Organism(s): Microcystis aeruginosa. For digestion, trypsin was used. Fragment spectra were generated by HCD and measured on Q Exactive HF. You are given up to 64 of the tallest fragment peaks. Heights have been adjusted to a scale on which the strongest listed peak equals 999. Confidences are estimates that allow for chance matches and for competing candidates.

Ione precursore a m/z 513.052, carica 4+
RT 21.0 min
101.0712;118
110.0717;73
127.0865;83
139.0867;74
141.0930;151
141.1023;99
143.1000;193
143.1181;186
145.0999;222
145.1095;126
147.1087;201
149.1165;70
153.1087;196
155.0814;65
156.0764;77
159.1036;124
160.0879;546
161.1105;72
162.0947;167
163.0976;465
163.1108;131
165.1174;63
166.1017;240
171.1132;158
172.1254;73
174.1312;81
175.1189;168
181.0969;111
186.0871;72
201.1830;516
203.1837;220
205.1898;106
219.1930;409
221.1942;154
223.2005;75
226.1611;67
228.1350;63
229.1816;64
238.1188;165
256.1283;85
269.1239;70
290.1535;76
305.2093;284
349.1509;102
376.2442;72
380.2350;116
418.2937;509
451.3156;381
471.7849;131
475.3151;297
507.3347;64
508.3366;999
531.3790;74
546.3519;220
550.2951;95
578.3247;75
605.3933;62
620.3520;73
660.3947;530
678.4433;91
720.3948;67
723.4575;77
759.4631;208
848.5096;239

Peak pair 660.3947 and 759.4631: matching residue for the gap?
A residue mass of 99.0684, that of valine (V), matches the observed gap of 99.0684.

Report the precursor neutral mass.
2048.179 Da. Working: subtract the proton mass 1.00728 from the m/z, then multiply by 4.

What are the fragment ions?
  451.3156 y1
  226.1611 y1²⁺
  508.3366 y2
  678.4433 y4
  418.2937 b1
  475.3151 b2
  546.3519 b3
  660.3947 b4
  759.4631 b5
  228.1350 internal GLG
  238.1188 internal GPT-H2O
  256.1283 internal GPT
  101.0712 Q immonium
  305.2093 cleaved tag

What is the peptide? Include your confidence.
(itraq8)-LGANVASAQGPTGLGK(itraq8)
Reliability: secure, 99%